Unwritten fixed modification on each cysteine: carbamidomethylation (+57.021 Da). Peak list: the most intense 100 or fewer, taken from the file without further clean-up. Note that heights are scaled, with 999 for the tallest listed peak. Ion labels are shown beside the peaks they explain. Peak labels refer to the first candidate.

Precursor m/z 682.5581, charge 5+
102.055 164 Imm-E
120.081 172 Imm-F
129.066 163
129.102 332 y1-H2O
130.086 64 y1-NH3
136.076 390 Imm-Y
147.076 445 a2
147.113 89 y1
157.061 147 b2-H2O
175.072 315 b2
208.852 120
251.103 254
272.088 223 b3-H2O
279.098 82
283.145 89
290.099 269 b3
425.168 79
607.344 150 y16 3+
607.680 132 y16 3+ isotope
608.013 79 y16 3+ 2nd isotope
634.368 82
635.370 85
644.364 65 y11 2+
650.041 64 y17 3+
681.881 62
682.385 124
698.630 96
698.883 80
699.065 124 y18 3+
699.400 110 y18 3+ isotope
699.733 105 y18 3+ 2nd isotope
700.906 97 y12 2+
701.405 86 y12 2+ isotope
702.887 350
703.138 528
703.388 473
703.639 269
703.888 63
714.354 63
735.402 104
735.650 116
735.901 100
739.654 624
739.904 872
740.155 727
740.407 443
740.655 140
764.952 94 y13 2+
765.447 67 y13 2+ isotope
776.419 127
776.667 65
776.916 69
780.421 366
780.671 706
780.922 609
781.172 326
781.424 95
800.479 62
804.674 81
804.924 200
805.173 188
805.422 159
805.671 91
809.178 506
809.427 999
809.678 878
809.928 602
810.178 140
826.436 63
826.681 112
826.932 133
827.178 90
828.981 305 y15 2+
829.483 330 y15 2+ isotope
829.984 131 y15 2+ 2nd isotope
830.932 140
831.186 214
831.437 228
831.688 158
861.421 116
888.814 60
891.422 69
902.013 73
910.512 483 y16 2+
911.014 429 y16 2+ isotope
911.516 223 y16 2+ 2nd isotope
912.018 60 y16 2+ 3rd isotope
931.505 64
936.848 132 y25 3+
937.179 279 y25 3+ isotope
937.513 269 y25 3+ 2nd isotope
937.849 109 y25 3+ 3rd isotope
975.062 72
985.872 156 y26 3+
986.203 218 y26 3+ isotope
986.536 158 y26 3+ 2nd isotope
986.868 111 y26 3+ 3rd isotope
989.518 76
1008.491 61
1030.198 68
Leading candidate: SSDYFGNGRVTEFKYGAKLGTVIRKWNGEK with an M+1 precursor
How sure: fairly confident
Modifications: none
Explained intensity: 33%
Bond coverage: 12 of 29
Order not shown by the fragments: G6-E12, G16-A17, G20-E29

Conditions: The sample was sourced from Homo sapiens. Experimental condition: material: stimulated saliva; extract: LysC and trypsin digest; method: nano-LC C18 reversed phase, Q Exactive HF, top12 DDA HCD. Digest: trypsin. Tandem mass spectra were obtained by HCD.